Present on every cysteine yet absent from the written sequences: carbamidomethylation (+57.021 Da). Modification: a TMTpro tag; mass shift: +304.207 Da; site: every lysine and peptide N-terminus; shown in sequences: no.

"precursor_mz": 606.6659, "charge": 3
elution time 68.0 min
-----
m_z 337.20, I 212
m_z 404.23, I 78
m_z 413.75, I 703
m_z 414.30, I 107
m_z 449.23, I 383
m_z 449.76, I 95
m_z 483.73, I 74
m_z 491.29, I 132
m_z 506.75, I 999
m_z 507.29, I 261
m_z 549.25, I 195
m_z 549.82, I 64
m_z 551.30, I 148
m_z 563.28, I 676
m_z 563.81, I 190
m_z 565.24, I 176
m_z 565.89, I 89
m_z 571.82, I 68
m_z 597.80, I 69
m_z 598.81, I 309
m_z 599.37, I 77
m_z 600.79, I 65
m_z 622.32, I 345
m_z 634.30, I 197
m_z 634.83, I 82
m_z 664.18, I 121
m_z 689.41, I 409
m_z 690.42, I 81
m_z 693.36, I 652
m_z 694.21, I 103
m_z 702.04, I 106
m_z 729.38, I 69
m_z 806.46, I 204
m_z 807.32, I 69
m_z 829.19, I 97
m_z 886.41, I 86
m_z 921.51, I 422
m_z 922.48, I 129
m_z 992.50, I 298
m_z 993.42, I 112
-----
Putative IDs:
* LAAEHADIAAFTGAR	almost certain
Calculated mass: 1816.9756 Da | Precursor mass error: +0.1 ppm | Matched intensity: 75% | Neutral mass: 1816.976 Da | Residues whose order the peaks leave open: L1-E4, T12-R15
Peaks accounted for: 404.23 y4, 551.30 y5, 622.32 y6, 693.36 y7, 806.46 y8, 921.51 y9, 992.50 y10, 565.24 y11^2+, 689.41 b4, 413.75 b5^2+, 449.23 b6^2+, 506.75 b7^2+, 563.28 b8^2+, 598.81 b9^2+, 634.30 b10^2+, 600.79 prec-H2O^3+, 690.42 b4 isotope, 694.21 y7 isotope, 807.32 y8 isotope, 922.48 y9 isotope, 993.42 y10 isotope

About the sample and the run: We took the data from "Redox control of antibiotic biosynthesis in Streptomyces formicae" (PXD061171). Biological source: Streptomyces formicae. The sample was digested using trypsin. Fragmentation was carried out by CID, with Orbitrap Eclipse as the instrument. Fragments were measured at unit resolution, so match them within 0.5 m/z.